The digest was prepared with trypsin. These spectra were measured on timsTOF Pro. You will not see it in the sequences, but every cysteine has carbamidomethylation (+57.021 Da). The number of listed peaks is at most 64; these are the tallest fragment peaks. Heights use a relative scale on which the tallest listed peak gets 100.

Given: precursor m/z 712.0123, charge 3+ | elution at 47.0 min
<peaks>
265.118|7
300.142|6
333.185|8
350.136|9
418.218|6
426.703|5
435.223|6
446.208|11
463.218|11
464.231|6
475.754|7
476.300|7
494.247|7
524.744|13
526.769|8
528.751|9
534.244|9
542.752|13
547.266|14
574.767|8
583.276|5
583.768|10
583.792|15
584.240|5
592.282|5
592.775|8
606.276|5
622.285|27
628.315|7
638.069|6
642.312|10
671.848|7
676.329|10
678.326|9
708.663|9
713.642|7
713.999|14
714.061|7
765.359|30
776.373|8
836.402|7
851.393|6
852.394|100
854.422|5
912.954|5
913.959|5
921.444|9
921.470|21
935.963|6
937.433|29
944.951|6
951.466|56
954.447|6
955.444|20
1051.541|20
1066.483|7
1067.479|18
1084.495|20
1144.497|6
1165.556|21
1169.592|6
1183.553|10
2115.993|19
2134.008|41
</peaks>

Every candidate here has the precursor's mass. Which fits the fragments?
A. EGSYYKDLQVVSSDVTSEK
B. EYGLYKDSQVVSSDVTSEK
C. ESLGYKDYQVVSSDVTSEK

Answer: B (EYGLYKDSQVVSSDVTSEK).

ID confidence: 99%
Labelled peaks: 265.12 [a(2)]; 350.14 [b(3)]; 426.70 [y(8)^2]; 435.22 [a(4)]; 463.22 [b(4)]; 464.23 [y(4)]; 534.24 [b(9)-NH3^2]; 542.75 [b(9)^2]; 583.28 [b(10)-H2O^2]; 583.77 [b(10)-NH3^2]; 592.28 [b(10)^2]; 676.33 [b(12)-H2O^2]; 678.33 [y(6)]; 765.36 [y(7)]; 836.40 [y(15)^2]; 851.39 [b(7)-H2O]; 852.39 [y(8)]; 912.95 [y(17)-NH3^2]; 921.44 [b(17)-NH3^2]; 921.47 [y(17)^2]; 951.47 [y(9)]; 1066.48 [b(9)-H2O]; 1067.48 [b(9)-NH3]; 1084.50 [b(9)]; 1165.56 [b(10)-H2O]; 1183.55 [b(10)]; 2134.01 [p]